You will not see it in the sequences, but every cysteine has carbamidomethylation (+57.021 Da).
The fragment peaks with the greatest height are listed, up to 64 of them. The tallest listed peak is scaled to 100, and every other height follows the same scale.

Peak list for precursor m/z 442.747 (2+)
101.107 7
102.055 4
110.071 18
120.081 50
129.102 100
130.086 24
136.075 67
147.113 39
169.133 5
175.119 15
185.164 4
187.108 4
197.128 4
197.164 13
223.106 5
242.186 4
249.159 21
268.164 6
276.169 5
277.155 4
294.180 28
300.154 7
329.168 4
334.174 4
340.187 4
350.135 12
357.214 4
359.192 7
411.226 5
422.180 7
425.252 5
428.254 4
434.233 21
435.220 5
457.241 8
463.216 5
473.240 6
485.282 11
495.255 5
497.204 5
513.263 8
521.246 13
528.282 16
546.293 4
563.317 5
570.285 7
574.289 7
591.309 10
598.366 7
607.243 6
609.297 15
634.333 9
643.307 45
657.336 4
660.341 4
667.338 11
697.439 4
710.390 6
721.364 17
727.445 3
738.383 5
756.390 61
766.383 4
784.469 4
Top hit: KLDAYFK (secure, 99%)
Explained intensity: 69%; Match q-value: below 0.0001; Order not shown by the fragments: none
Peak identities:
y1+: 147.11
y2+: 294.18
y3+: 457.24
y4+: 528.28
y5+: 643.31
y6+: 756.39
b2+: 242.19
b3+: 357.21
b4+: 428.25
b5+: 591.31
b6+: 738.38
y1-H2O+: 129.10
y1-NH3+: 130.09
y2-H2O+: 276.17
y2-NH3+: 277.16
b3-NH3+: 340.19
b4-NH3+: 411.23
b5-NH3+: 574.29
b6-NH3+: 721.36
a1+: 101.11
a5+: 563.32
a6+: 710.39
precursor-NH3++: 434.23
int. LDA: 300.15
int. DAY: 350.14
int. LDAY: 463.22
int. DAYF: 497.20
immonium F: 120.08
immonium Y: 136.08
Likely co-fragmented peptide: KTDPAFPPNPDK (3+, m/z 442.89): y3+ 359.19, b5+ 513.26, y5+ 570.29, y6+ 667.34

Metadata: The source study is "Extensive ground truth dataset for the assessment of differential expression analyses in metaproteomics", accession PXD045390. enzyme=trypsin. Measured on Orbitrap Exploris 480 (HCD).